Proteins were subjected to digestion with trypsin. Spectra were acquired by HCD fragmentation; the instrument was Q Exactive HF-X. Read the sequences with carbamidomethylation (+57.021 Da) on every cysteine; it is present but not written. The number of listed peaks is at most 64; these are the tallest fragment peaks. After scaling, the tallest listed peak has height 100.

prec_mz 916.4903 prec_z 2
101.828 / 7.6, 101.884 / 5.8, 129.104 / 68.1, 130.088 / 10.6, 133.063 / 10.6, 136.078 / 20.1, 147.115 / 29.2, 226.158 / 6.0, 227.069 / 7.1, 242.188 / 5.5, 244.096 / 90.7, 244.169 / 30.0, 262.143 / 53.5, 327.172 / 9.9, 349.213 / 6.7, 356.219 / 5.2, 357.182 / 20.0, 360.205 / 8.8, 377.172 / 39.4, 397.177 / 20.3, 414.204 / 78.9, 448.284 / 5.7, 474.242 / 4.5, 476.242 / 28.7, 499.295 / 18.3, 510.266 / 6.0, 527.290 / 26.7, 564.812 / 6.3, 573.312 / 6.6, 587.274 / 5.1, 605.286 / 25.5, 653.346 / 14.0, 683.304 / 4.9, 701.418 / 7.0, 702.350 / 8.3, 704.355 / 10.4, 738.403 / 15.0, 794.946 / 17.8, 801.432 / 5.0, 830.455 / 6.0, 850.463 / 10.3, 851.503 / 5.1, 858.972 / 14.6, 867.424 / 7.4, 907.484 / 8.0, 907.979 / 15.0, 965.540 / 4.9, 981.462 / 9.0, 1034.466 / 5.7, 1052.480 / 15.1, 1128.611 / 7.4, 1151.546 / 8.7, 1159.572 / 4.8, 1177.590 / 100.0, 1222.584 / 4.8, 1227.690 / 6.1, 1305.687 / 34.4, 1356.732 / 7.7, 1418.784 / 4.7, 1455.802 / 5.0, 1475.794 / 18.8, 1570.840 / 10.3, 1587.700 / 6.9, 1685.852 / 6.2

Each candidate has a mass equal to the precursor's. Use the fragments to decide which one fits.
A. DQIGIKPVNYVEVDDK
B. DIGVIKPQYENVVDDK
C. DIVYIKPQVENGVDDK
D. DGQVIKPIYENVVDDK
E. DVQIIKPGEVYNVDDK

Option A.

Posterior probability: 0.99
Annotation:
- 147.115: y(1)+ +K
- 262.143: y(2)+ +D
- 377.172: y(3)+ +D
- 476.242: y(4)+ +V
- 605.286: y(5)+ +E
- 704.355: y(6)+ +V
- 867.424: y(7)+ +Y
- 981.462: y(8)+ +N
- 1177.590: y(10)+ +PV
- 1305.687: y(11)+ +K
- 653.346: y(11)++
- 1418.784: y(12)+ +I
- 1475.794: y(13)+ +G
- 738.403: y(13)++
- 794.946: y(14)++ +I
- 858.972: y(15)++ +Q
- 244.096: b(2)+ +DQ
- 357.182: b(3)+ +I
- 414.204: b(4)+ +G
- 527.290: b(5)+ +I
- 851.503: b(8)+ +KPV
- 1128.611: b(10)+ +NY
- 564.812: b(10)++
- 1227.690: b(11)+ +V
- 1356.732: b(12)+ +E
- 1455.802: b(13)+ +V
- 1570.840: b(14)+ +D
- 1685.852: b(15)+ +D
- 129.104: y(1)-H2O+
- 130.088: y(1)-NH3+
- 587.274: y(5)-H2O+
- 1159.572: y(10)-H2O+
- 850.463: y(15)-NH3++
- 227.069: b(2)-NH3+
- 397.177: b(4)-NH3+
- 510.266: b(5)-NH3+
- 499.295: a(5)+
- 907.484: precursor-H2O++
- 907.979: precursor-NH3++
- 226.158: internal KP
- 242.188: internal IK
- 474.242: internal PVNY
- 573.312: internal PVNYV
- 702.350: internal PVNYVE
- 136.078: Imm-Y